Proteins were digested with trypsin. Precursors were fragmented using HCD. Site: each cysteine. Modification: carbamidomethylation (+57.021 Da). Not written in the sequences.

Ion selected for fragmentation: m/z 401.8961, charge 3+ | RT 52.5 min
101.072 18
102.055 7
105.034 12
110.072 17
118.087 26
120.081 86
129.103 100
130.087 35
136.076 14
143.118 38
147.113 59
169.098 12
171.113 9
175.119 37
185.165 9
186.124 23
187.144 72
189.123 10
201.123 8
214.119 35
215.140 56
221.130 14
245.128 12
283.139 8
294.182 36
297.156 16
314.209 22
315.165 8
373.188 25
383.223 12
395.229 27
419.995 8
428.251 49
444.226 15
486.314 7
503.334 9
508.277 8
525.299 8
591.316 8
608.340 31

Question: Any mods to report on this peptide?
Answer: No, there is none to report.

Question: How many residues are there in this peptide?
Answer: 11 residues.

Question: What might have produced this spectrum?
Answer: TLVNPANVTFK
Confidence: 0.99

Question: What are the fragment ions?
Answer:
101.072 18 ?
102.055 7 ?
105.034 12 ?
110.072 17 ?
118.087 26 ?
120.081 86 F immonium
129.103 100 y1-H2O
130.087 35 y1-NH3
136.076 14 ?
143.118 38 ?
147.113 59 y1
169.098 12 PA internal
171.113 9 ?
175.119 37 ?
185.165 9 ?
186.124 23 VN-CO internal
187.144 72 a2
189.123 10 ?
201.123 8 VT internal
214.119 35 VN internal
215.140 56 b2
221.130 14 ?
245.128 12 ?
283.139 8 NPA internal
294.182 36 y2
297.156 16 NVT-H2O internal
314.209 22 b3
315.165 8 NVT internal
373.188 25 ?
383.223 12 ?
395.229 27 y3
419.995 8 ?
428.251 49 b4
444.226 15 ?
486.314 7 ?
503.334 9 ?
508.277 8 b5-NH3
525.299 8 b5
591.316 8 y5-NH3
608.340 31 y5

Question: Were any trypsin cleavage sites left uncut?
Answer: No missed sites.

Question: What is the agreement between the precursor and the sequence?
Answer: Since the calculated m/z is 401.8959, the error works out to +0.5 ppm.

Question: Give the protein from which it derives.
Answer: Acyl-protein thioesterase 1 (LYPLA1, O75608), residues 191 to 201.